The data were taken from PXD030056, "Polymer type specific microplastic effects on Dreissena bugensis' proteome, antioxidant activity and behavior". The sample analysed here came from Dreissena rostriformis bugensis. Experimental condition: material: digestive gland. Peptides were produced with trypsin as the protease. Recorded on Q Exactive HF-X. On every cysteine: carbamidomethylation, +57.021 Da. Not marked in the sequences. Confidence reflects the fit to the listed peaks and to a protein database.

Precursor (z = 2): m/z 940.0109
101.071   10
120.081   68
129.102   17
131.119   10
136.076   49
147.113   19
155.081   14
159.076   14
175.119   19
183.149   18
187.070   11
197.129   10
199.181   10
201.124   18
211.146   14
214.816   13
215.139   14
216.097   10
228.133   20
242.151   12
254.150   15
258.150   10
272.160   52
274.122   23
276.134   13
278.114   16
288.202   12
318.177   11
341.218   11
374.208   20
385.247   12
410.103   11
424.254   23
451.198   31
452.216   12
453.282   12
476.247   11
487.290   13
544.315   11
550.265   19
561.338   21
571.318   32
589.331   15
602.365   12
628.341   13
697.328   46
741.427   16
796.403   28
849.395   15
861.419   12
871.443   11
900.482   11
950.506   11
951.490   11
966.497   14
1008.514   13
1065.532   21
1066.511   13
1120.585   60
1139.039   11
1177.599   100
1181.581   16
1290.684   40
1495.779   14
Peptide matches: {"TGLLGFLGPGGLVFVCGSK": 0.99}
Mods: only the fixed ones | Calculated monoisotopic mass: 1878.0073 Da | Precursor mass error: -0.1 ppm | Matched intensity: 54% | Bonds covered: 12 of 18 | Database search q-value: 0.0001 | Neutral mass: 1878.007 Da
Peak identities:
147.11,y_1+
451.20,y_4+
550.27,y_5+
697.33,y_6+
796.40,y_7+
966.50,y_9+
1120.59,y_11+
1177.60,y_12+
1290.68,y_13+
159.08,b_2+
272.16,b_3+
385.25,b_4+
589.33,b_6+
129.10,y_1-H2O+
254.15,b_3-H2O+
424.25,b_5-H2O+
571.32,b_6-H2O+
741.43,b_8-H2O+
561.34,a_6+
155.08,internal-GP
228.13,internal-GGL
341.22,internal-GLLG
120.08,immonium F